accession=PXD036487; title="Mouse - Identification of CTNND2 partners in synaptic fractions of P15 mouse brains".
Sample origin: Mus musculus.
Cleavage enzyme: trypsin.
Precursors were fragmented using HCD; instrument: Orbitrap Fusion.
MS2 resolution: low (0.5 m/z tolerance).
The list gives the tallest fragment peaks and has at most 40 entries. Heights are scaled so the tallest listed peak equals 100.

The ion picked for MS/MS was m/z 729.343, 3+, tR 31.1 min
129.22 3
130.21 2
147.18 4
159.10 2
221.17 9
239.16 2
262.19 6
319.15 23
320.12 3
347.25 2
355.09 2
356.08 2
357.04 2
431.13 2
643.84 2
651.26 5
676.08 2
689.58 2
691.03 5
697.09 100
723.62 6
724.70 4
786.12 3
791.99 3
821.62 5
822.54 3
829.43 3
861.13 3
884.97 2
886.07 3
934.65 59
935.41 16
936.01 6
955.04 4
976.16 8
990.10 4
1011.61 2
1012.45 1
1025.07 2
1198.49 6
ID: HT(ph)PEAGGSGQRQPAGAWASIK
Match confidence: near certain
Mods: phosphorylation on T2
Chemical formula: C90H141N30O32P
Monoisotopic mass: 2185.0066 Da
Explained intensity: 73%
Cleavages seen: 8 of 20
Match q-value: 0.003
From protein: A-kinase anchor protein 5 (Akap5, D3YVF0)
Species: Mus musculus
Measured neutral mass: 2185.007 Da
Residues the ladder does not order: H1-T2, G6-A16, S19-I20
Peak labels:
mz,ion
129.22,y1-H2O
147.18,y1
159.10,imm(W)
221.17,b2-H3PO4
319.15,b2
347.25,y3
697.09,parent-H3PO4 3+
723.62,parent-H2O 3+
786.12,y16 2+
791.99,b16 2+
821.62,y17 2+
884.97,b17 2+
886.07,y18 2+
934.65,y19 2+
955.04,b19-H2O 2+
976.16,y20-H3PO4 2+